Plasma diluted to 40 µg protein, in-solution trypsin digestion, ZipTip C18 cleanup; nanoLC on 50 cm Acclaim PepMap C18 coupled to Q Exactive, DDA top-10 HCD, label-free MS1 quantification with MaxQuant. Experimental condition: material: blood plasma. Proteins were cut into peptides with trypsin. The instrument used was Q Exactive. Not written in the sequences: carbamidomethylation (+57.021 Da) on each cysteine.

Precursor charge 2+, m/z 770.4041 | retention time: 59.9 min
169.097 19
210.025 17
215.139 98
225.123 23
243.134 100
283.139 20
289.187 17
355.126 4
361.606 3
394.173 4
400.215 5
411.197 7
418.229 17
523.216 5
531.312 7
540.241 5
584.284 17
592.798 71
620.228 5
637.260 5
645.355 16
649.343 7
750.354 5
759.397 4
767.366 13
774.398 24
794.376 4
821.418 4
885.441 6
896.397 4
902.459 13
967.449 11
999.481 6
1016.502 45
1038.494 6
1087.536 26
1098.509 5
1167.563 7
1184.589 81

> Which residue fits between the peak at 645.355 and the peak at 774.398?
The spacing comes out at 129.043. That corresponds to glutamate (E), residue mass 129.043.

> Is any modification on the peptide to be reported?
None to report.

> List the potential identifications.
1. ELLPANQENLEAAK: near certain

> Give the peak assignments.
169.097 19 int(PA)
210.025 17 ?
215.139 98 a2
225.123 23 b2-H2O
243.134 100 b2
283.139 20 int(PAN)
289.187 17 y3
355.126 4 ?
361.606 3 ?
394.173 4 ?
400.215 5 y4-H2O
411.197 7 int(PANQ)
418.229 17 y4
523.216 5 ?
531.312 7 y5
540.241 5 int(PANQE)
584.284 17 y11-NH3^2
592.798 71 y11^2
620.228 5 ?
637.260 5 ?
645.355 16 y6
649.343 7 y12^2
750.354 5 ?
759.397 4 ?
767.366 13 ?
774.398 24 y7
794.376 4 ?
821.418 4 ?
885.441 6 ?
896.397 4 ?
902.459 13 y8
967.449 11 ?
999.481 6 y9-NH3
1016.502 45 y9
1038.494 6 ?
1087.536 26 y10
1098.509 5 ?
1167.563 7 y11-NH3
1184.589 81 y11

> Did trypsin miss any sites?
No missed sites.

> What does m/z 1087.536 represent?
The signal at m/z 1087.536 corresponds to y10, namely the last 10 residues (ANQENLEAAK), charge 1+.

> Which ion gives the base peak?
m/z 243.134 is b2: the first 2 residues (EL), charge 1+.

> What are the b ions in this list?
b2.